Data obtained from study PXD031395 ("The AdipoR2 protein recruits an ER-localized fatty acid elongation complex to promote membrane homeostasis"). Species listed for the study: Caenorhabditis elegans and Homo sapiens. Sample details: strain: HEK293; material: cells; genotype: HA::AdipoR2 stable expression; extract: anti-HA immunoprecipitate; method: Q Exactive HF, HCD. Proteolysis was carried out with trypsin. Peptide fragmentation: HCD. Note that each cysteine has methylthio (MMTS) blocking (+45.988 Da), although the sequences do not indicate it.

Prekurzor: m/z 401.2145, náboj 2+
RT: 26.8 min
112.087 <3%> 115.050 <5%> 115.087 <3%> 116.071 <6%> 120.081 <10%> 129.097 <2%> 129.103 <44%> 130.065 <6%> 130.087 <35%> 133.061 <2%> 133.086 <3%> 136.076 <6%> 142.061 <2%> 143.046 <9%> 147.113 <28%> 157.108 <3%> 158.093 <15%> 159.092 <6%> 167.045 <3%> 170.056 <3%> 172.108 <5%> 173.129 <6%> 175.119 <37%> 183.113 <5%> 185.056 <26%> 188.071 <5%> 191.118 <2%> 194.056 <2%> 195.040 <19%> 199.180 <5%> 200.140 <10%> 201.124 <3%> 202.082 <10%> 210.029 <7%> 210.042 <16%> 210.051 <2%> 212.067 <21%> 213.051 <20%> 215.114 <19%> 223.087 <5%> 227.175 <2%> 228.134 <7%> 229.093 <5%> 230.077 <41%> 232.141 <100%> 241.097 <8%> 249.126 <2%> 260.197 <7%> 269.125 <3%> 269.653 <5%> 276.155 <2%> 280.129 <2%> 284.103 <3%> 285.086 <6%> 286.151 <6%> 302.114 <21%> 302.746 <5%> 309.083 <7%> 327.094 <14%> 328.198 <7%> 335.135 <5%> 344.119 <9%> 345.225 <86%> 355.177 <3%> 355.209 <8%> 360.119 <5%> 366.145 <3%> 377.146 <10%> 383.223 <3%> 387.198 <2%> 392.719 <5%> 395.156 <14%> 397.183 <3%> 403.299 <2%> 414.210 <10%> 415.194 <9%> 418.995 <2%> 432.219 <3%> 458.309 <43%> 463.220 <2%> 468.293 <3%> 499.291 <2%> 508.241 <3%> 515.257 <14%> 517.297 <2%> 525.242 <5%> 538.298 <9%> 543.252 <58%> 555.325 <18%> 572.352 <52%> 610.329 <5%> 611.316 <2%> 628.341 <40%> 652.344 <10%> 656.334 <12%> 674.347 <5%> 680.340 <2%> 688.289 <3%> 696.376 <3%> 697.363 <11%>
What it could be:
  DNNLLGR - 0.98
Modified residues: none
Share of listed intensity explained: 45%
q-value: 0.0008
Precursor neutral mass: 800.414 Da
Order not shown by the fragments: D1-N2
Ions assigned: 112.09 (imm. R-NH3); 157.11 (y(1)-H2O); 158.09 (y(1)-NH3); 175.12 (y(1)); 199.18 (internal-LL-CO); 200.14 (internal-NL-CO); 202.08 (a(2)); 212.07 (b(2)-H2O); 213.05 (b(2)-NH3); 215.11 (y(2)-NH3); 227.18 (internal-LL); 228.13 (internal-NL); 229.09 (internal-NN); 230.08 (b(2)); 232.14 (y(2)); 327.09 (b(3)-NH3); 328.20 (y(3)-NH3); 344.12 (b(3)); 345.23 (y(3)); 458.31 (y(4)); 555.33 (y(5)-NH3); 572.35 (y(5))